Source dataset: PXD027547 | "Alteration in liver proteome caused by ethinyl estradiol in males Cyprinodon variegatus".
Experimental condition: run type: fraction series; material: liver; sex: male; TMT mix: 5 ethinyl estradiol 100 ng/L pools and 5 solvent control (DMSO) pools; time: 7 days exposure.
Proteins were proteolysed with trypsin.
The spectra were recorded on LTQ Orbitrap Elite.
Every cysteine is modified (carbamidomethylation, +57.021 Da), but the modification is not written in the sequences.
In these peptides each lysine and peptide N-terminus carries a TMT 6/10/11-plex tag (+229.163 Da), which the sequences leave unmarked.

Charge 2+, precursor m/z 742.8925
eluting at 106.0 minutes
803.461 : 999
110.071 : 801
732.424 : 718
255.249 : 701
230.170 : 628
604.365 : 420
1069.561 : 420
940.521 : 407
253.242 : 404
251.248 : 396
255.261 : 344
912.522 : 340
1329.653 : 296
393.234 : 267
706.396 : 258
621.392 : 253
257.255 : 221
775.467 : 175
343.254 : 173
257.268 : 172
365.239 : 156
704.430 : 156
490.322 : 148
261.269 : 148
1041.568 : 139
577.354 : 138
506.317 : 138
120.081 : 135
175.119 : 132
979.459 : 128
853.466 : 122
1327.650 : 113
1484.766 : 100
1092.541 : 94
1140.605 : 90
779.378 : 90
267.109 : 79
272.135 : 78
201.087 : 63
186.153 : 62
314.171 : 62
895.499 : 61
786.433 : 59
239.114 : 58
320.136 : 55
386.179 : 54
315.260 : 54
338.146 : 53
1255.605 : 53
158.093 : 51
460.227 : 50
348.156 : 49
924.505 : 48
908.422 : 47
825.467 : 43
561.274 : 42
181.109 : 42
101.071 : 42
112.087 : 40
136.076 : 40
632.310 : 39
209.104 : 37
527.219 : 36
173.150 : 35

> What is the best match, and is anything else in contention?
YLAEFATGNNR [very high, 99%]

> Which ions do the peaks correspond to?
112.087,immonium R-NH3
120.081,immonium F
136.076,immonium Y
158.093,y1-NH3
175.119,y1
230.170,whole tag
272.135,y2-NH3
365.239,a1
386.179,y3-NH3
393.234,b1
460.227,y4
506.317,b2
561.274,y5
577.354,b3
632.310,y6
706.396,b4
779.378,y7
825.467,a5
853.466,b5
908.422,y8
924.505,b6
979.459,y9
1092.541,y10
1484.766,p

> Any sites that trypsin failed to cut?
None present.